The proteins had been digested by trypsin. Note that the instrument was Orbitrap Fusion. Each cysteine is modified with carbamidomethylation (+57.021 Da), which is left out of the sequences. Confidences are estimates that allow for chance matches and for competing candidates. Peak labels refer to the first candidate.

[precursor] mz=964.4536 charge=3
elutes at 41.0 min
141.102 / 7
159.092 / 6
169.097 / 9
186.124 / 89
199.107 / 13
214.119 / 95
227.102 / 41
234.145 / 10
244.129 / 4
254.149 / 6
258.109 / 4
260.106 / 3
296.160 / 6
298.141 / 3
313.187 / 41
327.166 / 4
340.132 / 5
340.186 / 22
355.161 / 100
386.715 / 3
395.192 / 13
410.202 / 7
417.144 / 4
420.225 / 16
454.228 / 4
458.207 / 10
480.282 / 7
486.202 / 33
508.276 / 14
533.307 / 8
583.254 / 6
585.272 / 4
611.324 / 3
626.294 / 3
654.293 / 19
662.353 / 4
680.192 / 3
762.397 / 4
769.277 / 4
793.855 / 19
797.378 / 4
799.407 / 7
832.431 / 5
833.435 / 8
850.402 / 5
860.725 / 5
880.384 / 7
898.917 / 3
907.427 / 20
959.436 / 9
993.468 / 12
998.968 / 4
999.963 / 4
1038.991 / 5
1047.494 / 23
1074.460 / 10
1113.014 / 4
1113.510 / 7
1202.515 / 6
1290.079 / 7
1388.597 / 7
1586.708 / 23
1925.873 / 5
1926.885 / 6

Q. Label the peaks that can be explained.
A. 234.145 y2 +SK | 420.225 y3 +W | 533.307 y4 +L | 662.353 y5 +E | 799.407 y6 +H | 959.436 y7 +C | 1074.460 y8 +D | 1202.515 y9 +Q | 1388.597 y10 +W | 1586.708 y12 +PT | 793.855 y12++ | 850.402 y13++ +L | 1925.873 y15 +PE | 998.968 y16++ +A | 1047.494 y17++ +P | 1113.014 y18++ +M | 1290.079 y21++ +PEQ | 214.119 b2 +NV | 313.187 b3 +V | 1038.991 y17-NH3++ | 296.160 b3-NH3 | 186.124 a2 | 141.102 internal PA-CO | 169.097 internal PA | 199.107 internal PT | 227.102 internal PE | 258.109 internal EQ | 260.106 internal QM | 298.141 internal APE | 340.186 internal PEL | 355.161 internal PEQ | 395.192 internal PAPE | 454.228 internal VPEQ | 486.202 internal PEQM | 508.276 internal PAPEL | 583.254 internal PEQMP | 654.293 internal PEQMPA | 159.092 imm W | 1113.510 y18++ iso1 | 1926.885 y15 iso1

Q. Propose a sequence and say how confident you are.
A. NVVPEQMPAPELPTWQDCHELWSK
Probability correct: 99%

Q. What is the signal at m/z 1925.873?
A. The ion y15 gives the peak at m/z 1925.873; it corresponds to the last 15 residues (PELPTWQDCHELWSK), charge 1+.